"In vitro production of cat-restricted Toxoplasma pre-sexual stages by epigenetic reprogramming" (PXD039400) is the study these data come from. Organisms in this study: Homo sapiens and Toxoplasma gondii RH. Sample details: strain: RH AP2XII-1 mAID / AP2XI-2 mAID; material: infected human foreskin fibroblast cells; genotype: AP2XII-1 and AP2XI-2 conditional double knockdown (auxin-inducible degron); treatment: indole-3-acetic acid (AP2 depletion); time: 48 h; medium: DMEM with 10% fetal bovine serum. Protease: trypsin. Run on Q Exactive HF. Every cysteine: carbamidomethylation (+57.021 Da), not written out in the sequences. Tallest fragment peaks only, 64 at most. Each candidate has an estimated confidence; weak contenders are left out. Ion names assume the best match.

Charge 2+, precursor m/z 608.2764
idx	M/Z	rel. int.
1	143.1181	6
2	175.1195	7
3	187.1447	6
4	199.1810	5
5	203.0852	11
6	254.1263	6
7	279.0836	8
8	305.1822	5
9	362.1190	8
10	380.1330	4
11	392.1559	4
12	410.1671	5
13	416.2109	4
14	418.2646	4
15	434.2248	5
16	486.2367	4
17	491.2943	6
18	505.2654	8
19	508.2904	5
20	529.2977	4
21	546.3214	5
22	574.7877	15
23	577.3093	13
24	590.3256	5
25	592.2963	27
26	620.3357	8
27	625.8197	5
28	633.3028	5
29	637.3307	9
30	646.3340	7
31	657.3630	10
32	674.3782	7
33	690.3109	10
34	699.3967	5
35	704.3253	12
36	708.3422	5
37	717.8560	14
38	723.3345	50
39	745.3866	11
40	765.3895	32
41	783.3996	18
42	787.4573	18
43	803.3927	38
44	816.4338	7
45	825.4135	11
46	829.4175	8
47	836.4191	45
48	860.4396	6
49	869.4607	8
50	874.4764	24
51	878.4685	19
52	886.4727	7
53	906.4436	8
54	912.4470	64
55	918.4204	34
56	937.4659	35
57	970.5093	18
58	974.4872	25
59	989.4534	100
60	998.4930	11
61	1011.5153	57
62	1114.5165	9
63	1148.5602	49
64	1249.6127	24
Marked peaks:
305.1822 → y3
434.2248 → y4
505.2654 → y5
592.2963 → y6
723.3345 → y7
836.4191 → y8
937.4659 → y9
279.0836 → b2
380.1330 → b3
416.2109 → y4-H2O
362.1190 → b3-H2O
Likeliest peptide: M(+15.99)MTIMSAEASK
How sure: 50%
Other contenders: MM(+15.99)TIMSAEASK [45%]
Protein: Small ribosomal subunit protein eS1 (BN1205_022930, B9PGG2) | Position in protein: 168-178 | Organism: Toxoplasma gondii
Likely co-fragmented peptide: GITINATHVEYETSKR (3+, m/z 606.98): y1 175.1195, y4 491.2943, y5 620.3357, y6 783.3996, y7 912.4470, y8 1011.5153, y10 1249.6127